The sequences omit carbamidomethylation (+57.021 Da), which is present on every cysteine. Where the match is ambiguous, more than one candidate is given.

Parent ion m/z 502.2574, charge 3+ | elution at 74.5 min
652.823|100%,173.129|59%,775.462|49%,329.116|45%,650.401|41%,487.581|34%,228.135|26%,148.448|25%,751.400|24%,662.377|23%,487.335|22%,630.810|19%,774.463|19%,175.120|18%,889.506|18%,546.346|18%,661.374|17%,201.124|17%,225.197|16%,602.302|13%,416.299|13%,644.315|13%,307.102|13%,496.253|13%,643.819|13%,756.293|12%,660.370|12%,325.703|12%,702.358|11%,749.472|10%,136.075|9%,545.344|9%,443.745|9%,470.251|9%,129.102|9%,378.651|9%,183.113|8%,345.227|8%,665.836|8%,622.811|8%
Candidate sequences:
1. TVTAMDVVYALKR and a calcium ion in place of two protons (+37.947 Da), position not fixed by the fragments 0.90
Fragment matches:
y11^2: 652.823
a2: 173.129
y5: 650.401
y4: 487.335
y1: 175.120
b2: 201.124
y10^2: 602.302
y3: 416.299
y11-17^2: 644.315
prec-18^3: 496.253
y11-18^2: 643.819
b7: 756.293
y5^2: 325.703
y12^2: 702.358
y6: 749.472
immonium Y: 136.075
b2-18: 183.113

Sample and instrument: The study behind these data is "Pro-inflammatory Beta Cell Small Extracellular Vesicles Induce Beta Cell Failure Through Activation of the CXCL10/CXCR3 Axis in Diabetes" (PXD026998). The sample is from Mus musculus. Sample details: strain: MIN6; material: small extracellular vesicles from beta cells. Proteolytic enzyme: trypsin. Fragmentation was carried out by HCD, with Orbitrap Fusion Lumos as the instrument.